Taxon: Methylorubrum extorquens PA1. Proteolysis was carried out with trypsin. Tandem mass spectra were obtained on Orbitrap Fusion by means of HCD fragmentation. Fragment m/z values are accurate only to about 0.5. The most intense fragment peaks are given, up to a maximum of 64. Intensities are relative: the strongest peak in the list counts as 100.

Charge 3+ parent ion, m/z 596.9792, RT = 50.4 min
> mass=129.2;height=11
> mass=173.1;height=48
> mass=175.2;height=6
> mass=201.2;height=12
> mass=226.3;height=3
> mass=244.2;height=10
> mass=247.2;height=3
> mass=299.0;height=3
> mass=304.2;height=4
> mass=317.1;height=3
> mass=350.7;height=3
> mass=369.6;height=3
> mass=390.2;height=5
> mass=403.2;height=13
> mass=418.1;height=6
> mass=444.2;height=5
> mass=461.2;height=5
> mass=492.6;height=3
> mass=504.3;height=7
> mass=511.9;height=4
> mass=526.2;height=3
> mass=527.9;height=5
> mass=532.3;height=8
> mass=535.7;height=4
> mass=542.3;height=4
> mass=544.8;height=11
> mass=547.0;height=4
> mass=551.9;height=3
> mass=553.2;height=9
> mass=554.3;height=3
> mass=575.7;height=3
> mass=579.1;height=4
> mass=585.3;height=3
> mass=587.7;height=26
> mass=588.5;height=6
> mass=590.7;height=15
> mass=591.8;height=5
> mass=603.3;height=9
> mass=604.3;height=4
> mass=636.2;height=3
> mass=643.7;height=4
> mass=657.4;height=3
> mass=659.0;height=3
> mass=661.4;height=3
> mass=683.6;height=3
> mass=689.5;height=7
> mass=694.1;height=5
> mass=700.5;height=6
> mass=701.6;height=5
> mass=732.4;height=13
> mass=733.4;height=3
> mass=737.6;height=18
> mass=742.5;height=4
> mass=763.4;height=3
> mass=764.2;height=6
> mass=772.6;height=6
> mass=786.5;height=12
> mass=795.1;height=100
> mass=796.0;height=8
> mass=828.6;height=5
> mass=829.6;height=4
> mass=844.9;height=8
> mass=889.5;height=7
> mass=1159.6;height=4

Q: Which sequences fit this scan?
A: TVDSARPTFNPVDTIR
Confidence: secure, 99%
Could also be: none found

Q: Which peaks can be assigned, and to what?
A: 173.1 is a2, 175.2 is y1, 201.2 is b2, 350.7 is y6^2, 403.2 is b4, 504.3 is y4, 603.3 is y5, 604.3 is y5+i, 694.1 is y12^2, 700.5 is y6, 737.6 is y13^2, 795.1 is y14^2, 1159.6 is y10

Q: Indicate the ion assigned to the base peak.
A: The signal at m/z 795.1 is annotated y14^2: the last 14 residues (DSARPTFNPVDTIR), charge 2+.

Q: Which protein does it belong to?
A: Sec-independent protein translocase protein TatB (tatB, A0A1S1P255), residues 72 to 87.